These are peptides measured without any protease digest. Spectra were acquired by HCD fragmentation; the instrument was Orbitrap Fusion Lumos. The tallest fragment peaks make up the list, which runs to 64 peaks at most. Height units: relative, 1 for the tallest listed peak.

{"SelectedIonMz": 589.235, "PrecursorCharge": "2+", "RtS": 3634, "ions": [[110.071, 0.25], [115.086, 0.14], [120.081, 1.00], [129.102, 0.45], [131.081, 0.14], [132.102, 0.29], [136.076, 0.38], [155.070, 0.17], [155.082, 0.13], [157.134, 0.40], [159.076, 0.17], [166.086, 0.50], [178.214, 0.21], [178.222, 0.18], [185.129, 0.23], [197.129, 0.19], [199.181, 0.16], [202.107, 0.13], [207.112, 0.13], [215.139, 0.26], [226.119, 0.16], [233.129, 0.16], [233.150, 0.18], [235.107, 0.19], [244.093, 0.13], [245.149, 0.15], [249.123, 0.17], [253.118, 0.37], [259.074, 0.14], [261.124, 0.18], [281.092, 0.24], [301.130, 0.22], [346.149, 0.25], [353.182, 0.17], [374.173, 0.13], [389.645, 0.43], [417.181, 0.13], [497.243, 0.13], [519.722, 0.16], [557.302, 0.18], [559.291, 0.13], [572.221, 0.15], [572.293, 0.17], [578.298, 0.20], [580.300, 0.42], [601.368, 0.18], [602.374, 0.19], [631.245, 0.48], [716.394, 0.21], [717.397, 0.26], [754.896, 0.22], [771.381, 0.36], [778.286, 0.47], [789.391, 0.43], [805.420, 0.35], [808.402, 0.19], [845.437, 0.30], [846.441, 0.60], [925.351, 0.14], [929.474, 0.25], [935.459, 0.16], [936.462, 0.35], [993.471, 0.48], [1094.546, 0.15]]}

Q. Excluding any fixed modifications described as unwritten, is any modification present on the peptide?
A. Yes. Mods: oxidation on M6.

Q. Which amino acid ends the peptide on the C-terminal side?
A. That is phenylalanine (F).

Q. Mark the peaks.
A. 166.086: y1 +F, 253.118: y2 +S, 301.130: b2 +HY, 631.245: b5 +SEN, 778.286: b6 +M[Oxidation], 389.645: b6++, 925.351: b7 +F, 235.107: y2-H2O, 110.071: imm(H), 120.081: imm(F), 136.076: imm(Y)

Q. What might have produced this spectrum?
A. HYSENM[Oxidation]FSF (99%)

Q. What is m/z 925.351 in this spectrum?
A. m/z 925.351 represents b7, namely the first 7 residues (HYSENMF), charge 1+.

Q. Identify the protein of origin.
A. Threonine--tRNA ligase 1, cytoplasmic (TARS1, P26639), residues 391 to 399.